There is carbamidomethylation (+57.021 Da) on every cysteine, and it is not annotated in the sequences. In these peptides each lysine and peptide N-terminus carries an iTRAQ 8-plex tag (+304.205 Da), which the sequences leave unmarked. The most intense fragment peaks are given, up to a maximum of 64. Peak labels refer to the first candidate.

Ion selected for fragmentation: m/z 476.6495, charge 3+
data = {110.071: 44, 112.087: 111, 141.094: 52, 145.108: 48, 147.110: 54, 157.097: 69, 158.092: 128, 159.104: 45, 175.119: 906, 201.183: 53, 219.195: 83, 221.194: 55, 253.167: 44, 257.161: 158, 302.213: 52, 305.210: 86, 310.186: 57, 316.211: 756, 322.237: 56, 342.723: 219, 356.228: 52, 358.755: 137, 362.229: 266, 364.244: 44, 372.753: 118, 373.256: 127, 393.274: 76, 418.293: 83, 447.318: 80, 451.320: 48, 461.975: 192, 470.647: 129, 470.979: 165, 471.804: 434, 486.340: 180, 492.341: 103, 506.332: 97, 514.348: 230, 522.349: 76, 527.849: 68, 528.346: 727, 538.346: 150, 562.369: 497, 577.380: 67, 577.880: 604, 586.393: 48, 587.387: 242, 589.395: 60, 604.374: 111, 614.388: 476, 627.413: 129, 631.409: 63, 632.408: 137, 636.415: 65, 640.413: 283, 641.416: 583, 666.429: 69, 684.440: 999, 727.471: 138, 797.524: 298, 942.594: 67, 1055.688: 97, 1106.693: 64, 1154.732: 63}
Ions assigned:
175.119,y1 +R
373.256,y3 +VV
486.340,y4 +I
587.387,y5 +T
684.440,y6 +P
342.723,y6++
797.524,y7 +L
362.229,b1 +G
631.409,b3 +LR
316.211,b3++
372.753,b4++ +L
942.594,b6 +PT
471.804,b6++
1055.688,b7 +I
528.346,b7++
577.880,b8++ +V
627.413,b9++ +V
158.092,y1-NH3
257.161,y2-NH3
356.228,y3-NH3
666.429,y6-H2O
614.388,b3-NH3
727.471,b4-NH3
364.244,b4-NH3++
447.318,a2
470.647,parent-H2O+++
470.979,parent-NH3+++
112.087,imm. R-NH3
305.210,tag ion
First choice: GLRLPTIVVR
ID confidence: firm, 99%
Modifications: only the fixed ones
Elemental formula: C58[13C]7H118N19[15N]O15
Error: -1.7 ppm
Share of listed intensity explained: 67%
Bond coverage: 8 of 9
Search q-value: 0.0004
Protein match: NAD-dependent epimerase/dehydratase domain-containing protein (PTTT1_LOCUS11572, A0A8J9S2Q1)
Position in protein: 210-219
Protein's organism: Phaeodactylum tricornutum
Observed mass: 1426.927 Da
Residues the ladder does not order: L2-R3

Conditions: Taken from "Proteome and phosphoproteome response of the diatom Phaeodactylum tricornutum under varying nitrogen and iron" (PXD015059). The sample under study is from Phaeodactylum tricornutum. Recorded for this sample: material: cells. The peptides result from digestion with trypsin. The instrument in this experiment was LTQ Orbitrap Velos.